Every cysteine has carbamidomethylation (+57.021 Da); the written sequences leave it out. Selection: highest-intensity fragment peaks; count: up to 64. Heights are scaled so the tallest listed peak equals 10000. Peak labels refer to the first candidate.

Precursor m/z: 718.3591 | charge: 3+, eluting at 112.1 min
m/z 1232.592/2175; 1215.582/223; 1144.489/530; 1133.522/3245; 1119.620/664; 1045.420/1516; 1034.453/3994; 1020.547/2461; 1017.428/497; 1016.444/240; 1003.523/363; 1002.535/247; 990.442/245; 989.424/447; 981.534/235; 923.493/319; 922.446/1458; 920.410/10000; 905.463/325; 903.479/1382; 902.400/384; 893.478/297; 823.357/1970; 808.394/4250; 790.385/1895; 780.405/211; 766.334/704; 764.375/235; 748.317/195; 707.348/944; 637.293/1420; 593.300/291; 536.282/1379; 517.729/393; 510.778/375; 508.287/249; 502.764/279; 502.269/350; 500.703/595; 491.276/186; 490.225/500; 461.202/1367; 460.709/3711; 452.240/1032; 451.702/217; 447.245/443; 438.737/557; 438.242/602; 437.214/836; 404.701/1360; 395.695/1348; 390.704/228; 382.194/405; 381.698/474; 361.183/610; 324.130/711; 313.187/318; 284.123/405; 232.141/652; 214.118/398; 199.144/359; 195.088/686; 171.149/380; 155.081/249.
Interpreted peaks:
  232.141 y2+ +GR
  361.183 y3+ +E
  490.225 y4+ +E
  637.293 y5+ +F
  766.334 y6+ +E
  823.357 y7+ +G
  920.410 y8+ +P
  460.709 y8++
  1034.453 y9+ +N
  517.729 y9++
  1133.522 y10+ +V
  1232.592 y11+ +V
  195.088 b2+ +GH
  324.130 b3+ +E
  437.214 b4+ +L
  536.282 b5+ +V
  593.300 b6+ +G
  707.348 b7+ +N
  808.394 b8+ +T
  404.701 b8++
  1020.547 b10+ +IV
  510.778 b10++
  1119.620 b11+ +V
  902.400 y8-H2O+
  451.702 y8-H2O++
  1016.444 y9-H2O+
  1017.428 y9-NH3+
  790.385 b8-H2O+
  395.695 b8-H2O++
  452.240 b9-H2O++
  1002.535 b10-H2O+
  1003.523 b10-NH3+
  502.269 b10-NH3++
  508.287 a5+
  780.405 a8+
  155.081 internal PG
  171.149 internal VV-CO
  199.144 internal VV
  214.118 internal VN
  284.123 internal PGE
  313.187 internal VVN
Match: GHELVGNTIVVNPGEFEEGR [secure]
Modifications: none | Mass error: +0.3 ppm | Bond coverage: 17 of 19 | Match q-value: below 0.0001 | Order not shown by the fragments: G1-H2, G19-R20

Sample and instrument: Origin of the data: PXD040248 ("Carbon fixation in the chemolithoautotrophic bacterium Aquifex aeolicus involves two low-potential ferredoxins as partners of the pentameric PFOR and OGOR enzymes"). The sample material stems from Aquifex aeolicus. The sample: strain: VF5; material: cells; medium: SME mineral medium with thiosulfate under H2/CO2; time: late exponential phase; extract: total protein extract (5% SDS), S-Trap digestion. Enzyme used for proteolysis: trypsin. Acquired on Q Exactive with HCD.